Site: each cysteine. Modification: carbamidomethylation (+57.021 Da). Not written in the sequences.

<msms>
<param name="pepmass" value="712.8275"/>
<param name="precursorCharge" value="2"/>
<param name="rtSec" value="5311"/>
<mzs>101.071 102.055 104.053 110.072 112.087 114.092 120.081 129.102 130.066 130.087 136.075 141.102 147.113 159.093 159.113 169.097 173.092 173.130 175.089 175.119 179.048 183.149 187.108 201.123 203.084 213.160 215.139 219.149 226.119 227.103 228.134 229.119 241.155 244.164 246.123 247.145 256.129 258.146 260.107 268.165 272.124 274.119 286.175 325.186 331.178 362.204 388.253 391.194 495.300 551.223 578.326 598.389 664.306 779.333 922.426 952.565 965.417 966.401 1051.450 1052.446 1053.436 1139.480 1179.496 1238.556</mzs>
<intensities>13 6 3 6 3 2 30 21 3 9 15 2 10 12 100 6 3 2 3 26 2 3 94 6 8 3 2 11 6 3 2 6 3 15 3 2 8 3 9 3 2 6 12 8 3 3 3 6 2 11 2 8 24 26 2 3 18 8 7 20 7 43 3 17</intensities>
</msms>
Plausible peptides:
1. SVVSSWDLCTDR (confidence 99%)
Modifications: only the fixed ones | Chemical formula: C59H93N17O22S | Calculated mass: 1423.6402 Da | Mass error: +0.2 ppm | Matched intensity: 62% | Backbone bonds with an ion: 9 of 11 | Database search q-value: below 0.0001 | Protein: Carboxypeptidase (LOC100792057, A0A0R0FVK4) | Location: 379-390 | Organism: Glycine max | Neutral mass: 1423.640 Da | Order taken from the database: S1-V2, T10-D11
Annotation:
ion	m/z
imm(R-NH3)	112.087
imm(W)	159.093
a2+	159.113
b2-H2O+	169.097
y1+	175.119
b2+	187.108
int(DL-CO)	201.123
int(DL)	229.119
int(SW-CO)	246.123
b3-H2O+	268.165
int(SW)	274.119
b3+	286.175
y3+	391.194
y4+	551.223
y5+	664.306
y6+	779.333
y7+	965.417
y8+	1052.446
y9+	1139.480
y10+	1238.556

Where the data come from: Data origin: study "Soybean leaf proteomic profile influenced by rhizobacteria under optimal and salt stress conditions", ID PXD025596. The sample was prepared from Glycine max. Conditions of this sample: material: leaf; setting: growth chamber, vermiculite; time: 28 days after planting. Digestion: trypsin. Acquisition was done on Q Exactive HF.